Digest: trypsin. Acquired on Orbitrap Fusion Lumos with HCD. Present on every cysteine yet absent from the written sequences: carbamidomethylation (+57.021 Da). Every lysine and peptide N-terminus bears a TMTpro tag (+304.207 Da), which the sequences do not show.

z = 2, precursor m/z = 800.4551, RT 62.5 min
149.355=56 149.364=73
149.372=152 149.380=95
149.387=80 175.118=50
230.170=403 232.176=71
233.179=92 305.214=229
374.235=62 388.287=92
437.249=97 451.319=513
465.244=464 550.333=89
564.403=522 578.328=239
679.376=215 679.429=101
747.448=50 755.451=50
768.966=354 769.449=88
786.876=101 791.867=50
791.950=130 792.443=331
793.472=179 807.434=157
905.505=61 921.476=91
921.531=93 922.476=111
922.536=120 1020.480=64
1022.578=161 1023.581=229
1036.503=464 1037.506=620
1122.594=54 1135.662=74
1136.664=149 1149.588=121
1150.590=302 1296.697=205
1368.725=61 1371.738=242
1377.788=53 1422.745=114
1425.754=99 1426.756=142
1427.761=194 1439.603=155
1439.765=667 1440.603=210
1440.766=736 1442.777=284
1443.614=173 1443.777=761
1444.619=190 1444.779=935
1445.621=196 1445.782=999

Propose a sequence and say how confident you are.
CLTQNDLK, firm, 99%

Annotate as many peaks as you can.
305.214 whole tag, 437.249 a1, 451.319 y1, 465.244 b1, 550.333 a2, 564.403 y2, 578.328 b2, 679.376 b3, 679.429 y3, 793.472 y4, 807.434 b4, 921.476 b5, 921.531 y5, 1022.578 y6, 1036.503 b6, 1135.662 y7, 1149.588 b7